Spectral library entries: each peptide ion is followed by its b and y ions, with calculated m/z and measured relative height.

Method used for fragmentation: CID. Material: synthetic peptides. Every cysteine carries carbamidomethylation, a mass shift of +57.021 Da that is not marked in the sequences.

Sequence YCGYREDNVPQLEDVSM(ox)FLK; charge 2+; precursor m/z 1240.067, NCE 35
641.333 5 y5+
740.401 20 y6+
855.428 10 y7+
944.357 65 b7+
984.471 10 y8+
1058.400 20 b8+
1078.520 15 y18++
1097.555 10 y9+
1110.472 5 b18++
1157.468 100 b9+
1158.535 70 y19++
1167.014 5 b19++
1322.666 50 y11+
1382.579 10 b11+
1495.663 15 b12+
1535.777 25 y13+
1624.706 15 b13+
1739.733 45 b14+
1838.801 15 b15+

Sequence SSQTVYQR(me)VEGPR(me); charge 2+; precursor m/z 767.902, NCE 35
286.187 1 y2+
303.130 2 b3+
343.209 51 y3+
371.222 2 y6++
404.178 7 b4+
435.251 2 y7++
472.251 8 y4+
503.246 3 b5+
516.783 2 y8++
532.280 2 b9++
566.317 3 y9++
571.320 18 y5+
596.801 2 b10++
616.841 4 y10++
625.312 1 b11++
666.309 2 b6+
673.839 5 b12++
680.870 4 y11++
724.386 17 y12++
741.437 4 y6+
964.485 8 b8+
1032.558 2 y8+
1063.553 11 b9+
1192.596 100 b10+
1232.675 2 y10+
1249.617 7 b11+
1346.670 5 b12+

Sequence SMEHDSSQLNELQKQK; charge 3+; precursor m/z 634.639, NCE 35
219.080 6 b2+
275.171 4 y2+
322.708 3 y5++
348.122 3 b3+
387.229 6 y6++
403.266 8 y3+
444.251 9 y7++
451.669 3 b8++
485.181 12 b4+
500.793 9 y8++
508.211 5 b9++
531.325 12 y4+
564.822 4 y9++
600.208 11 b5+
608.338 7 y10++
644.409 14 y5+
651.854 13 y11++
686.296 3 b12++
687.240 6 b6+
709.368 61 y12++
750.325 3 b13++
773.452 14 y6+
774.272 10 b7+
777.897 100 y13++
814.373 3 b14++
842.418 96 y14++
878.402 23 b15++
887.495 39 y7+
902.331 25 b8+
907.939 2 y15++
1000.579 10 y8+
1015.415 13 b9+
1129.458 3 b10+
1258.500 5 b11+
1302.701 2 y11+
1371.584 3 b12+
1499.643 2 b13+

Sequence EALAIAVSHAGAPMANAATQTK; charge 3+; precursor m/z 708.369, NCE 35
248.160 2 y2+
314.171 1 b3+
367.196 4 y7++
376.219 2 y3+
385.208 2 b4+
446.748 2 b9++
477.267 11 y4+
482.267 1 b10++
498.292 3 b5+
510.777 7 b11++
516.761 100 y10++
546.296 16 b12++
548.304 12 y5+
552.279 6 y11++
569.329 2 b6+
580.790 2 y12++
594.822 8 b13++
616.309 5 y13++
619.341 5 y6+
660.342 3 b14++
668.398 3 b7+
684.838 6 y14++
695.861 8 b15++
728.354 7 y15++
733.384 10 y7+
752.882 1 b16++
755.430 2 b8+
777.888 9 y16++
788.401 19 b17++
804.421 13 y8+
813.407 23 y17++
823.920 13 b18++
869.949 13 y18++
874.443 7 b19++
892.489 2 b9+
905.467 8 y19++
935.461 3 y9+
938.473 9 b20++
962.009 4 y20++
963.526 3 b10+
988.997 8 b21++
1020.547 6 b11+
1032.514 23 y10+
1091.584 49 b12+
1103.551 1 y11+

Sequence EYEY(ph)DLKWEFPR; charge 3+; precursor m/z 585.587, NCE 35
272.172 5 y2+
274.645 10 y4++
293.113 1 b2+
367.685 27 y5++
419.240 33 y3+
431.732 27 y6++
488.274 100 y7++
511.199 5 b7++
545.788 21 y8++
548.283 27 y4+
667.302 42 y9++
731.824 44 y10++
734.362 27 y5+
742.294 2 b10++
780.212 4 b5+
813.355 3 y11++
893.296 1 b6+

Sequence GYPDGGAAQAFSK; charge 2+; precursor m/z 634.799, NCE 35
452.250 1 y4+
524.757 100 y11++
580.309 1 y5+
606.288 2 y12++
618.252 1 b7+
651.346 2 y6+
779.405 1 y8+
836.426 2 y9+
951.453 2 y10+
1035.453 2 b11+
1048.506 5 y11+

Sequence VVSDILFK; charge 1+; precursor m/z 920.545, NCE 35
286.176 2 b3+
294.181 23 y2+
401.203 36 b4+
407.265 81 y3+
514.287 65 b5+
520.349 100 y4+
627.371 72 b6+
635.376 21 y5+
722.408 80 y6+
774.440 48 b7+
821.477 9 y7+

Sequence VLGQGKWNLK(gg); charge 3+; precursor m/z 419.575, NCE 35
213.160 20 b2+
261.156 9 y1+
270.181 2 b3+
337.685 2 y4++
374.240 4 y2+
398.240 3 b4+
401.732 2 y5++
430.243 4 y6++
442.243 1 b8++
494.272 7 y7++
498.785 2 b9++
522.783 100 y8++
579.325 13 y9++
583.356 1 b6+
859.478 2 y6+